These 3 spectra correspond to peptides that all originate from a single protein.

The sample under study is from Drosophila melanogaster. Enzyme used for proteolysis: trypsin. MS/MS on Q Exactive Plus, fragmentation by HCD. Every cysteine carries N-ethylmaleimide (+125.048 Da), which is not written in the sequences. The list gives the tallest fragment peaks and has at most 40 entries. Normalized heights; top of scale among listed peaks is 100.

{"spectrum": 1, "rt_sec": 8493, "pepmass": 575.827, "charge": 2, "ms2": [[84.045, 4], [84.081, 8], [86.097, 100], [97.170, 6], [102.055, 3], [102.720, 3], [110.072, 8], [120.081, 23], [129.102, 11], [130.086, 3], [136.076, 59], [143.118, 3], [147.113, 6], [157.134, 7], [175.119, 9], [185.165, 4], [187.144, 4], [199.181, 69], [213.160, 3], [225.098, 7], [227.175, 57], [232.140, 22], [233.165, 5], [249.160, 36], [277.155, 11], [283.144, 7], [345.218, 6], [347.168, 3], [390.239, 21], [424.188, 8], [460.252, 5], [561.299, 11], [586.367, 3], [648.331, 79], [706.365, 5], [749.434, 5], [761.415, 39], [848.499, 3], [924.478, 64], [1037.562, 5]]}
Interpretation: LLYISTLDGR
P(correct): 99%
Peak assignments: 86.097 immonium L/I | 648.331 y6 | 199.181 a2 | 924.478 y8 | 136.076 immonium Y | 227.175 b2 | 761.415 y7 | 249.160 int. LY-CO | 232.140 y2 | 390.239 b3 | 561.299 y5 | 277.155 int. LY | 175.119 y1 | 1037.562 y9 | 460.252 y4 | 347.168 y3

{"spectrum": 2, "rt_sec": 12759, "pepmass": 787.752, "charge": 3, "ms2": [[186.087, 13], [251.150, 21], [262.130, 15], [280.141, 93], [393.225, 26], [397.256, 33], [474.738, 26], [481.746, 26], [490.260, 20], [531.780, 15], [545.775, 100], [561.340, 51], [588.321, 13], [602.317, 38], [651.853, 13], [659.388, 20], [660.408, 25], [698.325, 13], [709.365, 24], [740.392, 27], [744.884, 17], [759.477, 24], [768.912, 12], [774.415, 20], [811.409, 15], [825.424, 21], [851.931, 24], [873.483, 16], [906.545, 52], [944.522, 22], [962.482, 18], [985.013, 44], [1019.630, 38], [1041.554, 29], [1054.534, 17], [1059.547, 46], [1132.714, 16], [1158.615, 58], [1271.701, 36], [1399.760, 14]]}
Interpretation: AAHIGDIFHQIVDAVDYVHLK
P(correct): 99%
Peak assignments: 545.775 b10++ | 280.141 b3 | 1158.615 y10 | 1059.547 y9 | 985.013 y17++ | 602.317 b11++ | 1271.701 y11 | 397.256 y3 | 1041.554 y18++ | 740.392 y19+++ | 393.225 b4 | 481.746 b9++ | 851.931 b16++ | 709.365 b13++ | 944.522 y8 | 825.424 b8 | 251.150 int. HI | 659.388 y5 | 774.415 y6 | 962.482 b9 | 744.884 b14++ | 873.483 y7 | 262.130 b3-H2O | 1399.760 y12 | 651.853 b12++ | 768.912 y13++
Further peaks fit a co-eluting peptide: GQQELLFVVPFVAK (2+, m/z 787.95): 186.087 b2 | 561.340 y5 | 660.408 y6 | 759.477 y7 | 906.545 y8 | 1019.630 y9 | 1132.714 y10

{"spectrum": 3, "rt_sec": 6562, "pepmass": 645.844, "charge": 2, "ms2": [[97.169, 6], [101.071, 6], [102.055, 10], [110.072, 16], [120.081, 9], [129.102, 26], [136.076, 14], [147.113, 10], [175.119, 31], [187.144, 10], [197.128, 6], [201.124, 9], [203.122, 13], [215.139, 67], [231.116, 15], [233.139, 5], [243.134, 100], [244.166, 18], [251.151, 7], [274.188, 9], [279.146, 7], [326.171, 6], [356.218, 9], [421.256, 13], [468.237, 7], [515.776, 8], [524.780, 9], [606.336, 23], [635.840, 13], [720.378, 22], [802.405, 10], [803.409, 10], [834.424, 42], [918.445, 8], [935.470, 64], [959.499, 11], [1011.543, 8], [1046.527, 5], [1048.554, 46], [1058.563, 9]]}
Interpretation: LELTNNGQFVR
P(correct): 99%
Peak assignments: 243.134 b2 | 215.139 a2 | 935.470 y8 | 1048.554 y9 | 834.424 y7 | 175.119 y1 | 606.336 y5 | 720.378 y6 | 421.256 y3 | 102.055 immonium E | 356.218 b3 | 524.780 y9++ | 120.081 immonium F | 274.188 y2 | 515.776 y9-H2O++ | 918.445 y8-NH3 | 468.237 y8++ | 101.071 immonium Q

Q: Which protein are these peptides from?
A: Eukaryotic translation initiation factor 2-alpha kinase (PEK, Q9NIV1).

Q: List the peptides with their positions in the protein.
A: LLYISTLDGR (74-83), LELTNNGQFVR (114-124), AAHIGDIFHQIVDAVDYVHLK (954-974).

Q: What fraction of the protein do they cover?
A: The coverage comes to 42 of 1162 residues, or 4%.